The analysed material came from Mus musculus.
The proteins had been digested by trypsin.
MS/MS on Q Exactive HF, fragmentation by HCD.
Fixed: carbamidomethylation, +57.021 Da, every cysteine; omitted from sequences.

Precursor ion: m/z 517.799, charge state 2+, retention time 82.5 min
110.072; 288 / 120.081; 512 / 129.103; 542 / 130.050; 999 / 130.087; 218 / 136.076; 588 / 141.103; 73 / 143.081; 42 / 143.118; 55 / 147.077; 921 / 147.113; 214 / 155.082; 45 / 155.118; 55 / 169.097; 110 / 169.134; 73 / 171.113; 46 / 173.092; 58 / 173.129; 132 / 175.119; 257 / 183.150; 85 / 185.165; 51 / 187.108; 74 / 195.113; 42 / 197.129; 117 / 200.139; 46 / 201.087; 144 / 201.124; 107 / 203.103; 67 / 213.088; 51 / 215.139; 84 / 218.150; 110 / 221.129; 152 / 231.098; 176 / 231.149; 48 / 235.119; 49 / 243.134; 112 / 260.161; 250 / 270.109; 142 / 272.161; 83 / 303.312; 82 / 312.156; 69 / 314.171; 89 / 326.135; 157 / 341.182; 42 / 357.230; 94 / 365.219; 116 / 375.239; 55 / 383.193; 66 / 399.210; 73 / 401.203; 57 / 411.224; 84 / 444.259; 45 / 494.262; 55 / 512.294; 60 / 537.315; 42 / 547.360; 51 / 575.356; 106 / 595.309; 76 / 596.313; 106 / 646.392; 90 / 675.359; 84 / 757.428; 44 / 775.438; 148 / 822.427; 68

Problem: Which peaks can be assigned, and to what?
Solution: 147.077 [y1] | 260.161 [y2] | 375.239 [b3] | 575.356 [b5] | 646.392 [b6] | 775.438 [b7] | 130.050 [y1-NH3] | 243.134 [y2-NH3] | 357.230 [b3-H2O] | 444.259 [b4-H2O] | 757.428 [b7-H2O] | 547.360 [a5] | 272.161 [SLA internal] | 314.171 [LAE internal] | 401.203 [SLAE internal] | 120.081 [immonium F]

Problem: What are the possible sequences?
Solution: KFVSLAELQ (99%)

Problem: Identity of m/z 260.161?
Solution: Ion y2 is the peak at m/z 260.161: the last 2 residues (LQ), charge 1+.

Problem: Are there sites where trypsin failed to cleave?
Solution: Missed cleavage count: 1; located after K1.

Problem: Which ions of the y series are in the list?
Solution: y1 and y2.